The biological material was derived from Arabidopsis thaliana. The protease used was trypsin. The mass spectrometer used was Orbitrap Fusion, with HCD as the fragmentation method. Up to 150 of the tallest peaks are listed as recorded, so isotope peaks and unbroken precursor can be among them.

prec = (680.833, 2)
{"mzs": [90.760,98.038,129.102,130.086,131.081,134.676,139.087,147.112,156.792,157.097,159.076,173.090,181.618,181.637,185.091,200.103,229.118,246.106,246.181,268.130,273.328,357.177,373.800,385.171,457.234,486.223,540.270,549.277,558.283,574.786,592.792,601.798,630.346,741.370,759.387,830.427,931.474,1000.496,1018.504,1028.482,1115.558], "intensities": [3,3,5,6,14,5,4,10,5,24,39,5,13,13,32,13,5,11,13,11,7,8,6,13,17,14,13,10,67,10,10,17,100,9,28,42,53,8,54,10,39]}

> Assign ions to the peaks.
* 129.102 = y1-18
* 130.086 = y1-17
* 131.081 = a2
* 147.112 = y1
* 157.097 = internal SP-28
* 159.076 = b2
* 185.091 = internal SP
* 229.118 = internal EV
* 246.106 = b3
* 246.181 = y2
* 357.177 = internal PSTA
* 385.171 = internal EPAS
* 457.234 = y9-18(2+)
* 486.223 = internal PSTAE
* 549.277 = y11-18(2+)
* 558.283 = y11(2+)
* 592.792 = y12-18(2+)
* 601.798 = y12(2+)
* 630.346 = y6
* 741.370 = y7-18
* 759.387 = y7
* 830.427 = y8
* 931.474 = y9
* 1000.496 = y10-18
* 1018.504 = y10
* 1115.558 = y11

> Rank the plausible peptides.
SASPSTAEPASEVK
Estimated confidence: 99%

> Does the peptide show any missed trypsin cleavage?
Zero missed sites.

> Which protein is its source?
Putative elongation factor TypA-like SVR3, chloroplastic (SVR3, F4K410), residues 59 to 72.